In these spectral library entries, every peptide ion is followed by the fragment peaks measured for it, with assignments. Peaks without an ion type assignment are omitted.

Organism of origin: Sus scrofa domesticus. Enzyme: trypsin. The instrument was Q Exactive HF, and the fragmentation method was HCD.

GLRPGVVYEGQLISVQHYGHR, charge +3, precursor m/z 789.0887
peak_mz: 101.072; height: 268; ann: Imm-Q
peak_mz: 175.119; height: 859; ann: y1
peak_mz: 293.114; height: 368; ann: internal-YE
peak_mz: 327.217; height: 485; ann: b3
peak_mz: 369.197; height: 264; ann: y3
peak_mz: 532.265; height: 291; ann: y4
peak_mz: 580.352; height: 306; ann: b6
peak_mz: 679.426; height: 661; ann: b7
peak_mz: 797.367; height: 332; ann: y6
peak_mz: 896.443; height: 319; ann: y7
peak_mz: 983.480; height: 1000; ann: y8
peak_mz: 1096.570; height: 719; ann: y9
peak_mz: 1156.601; height: 446; ann: b11
How sure: firm, 99%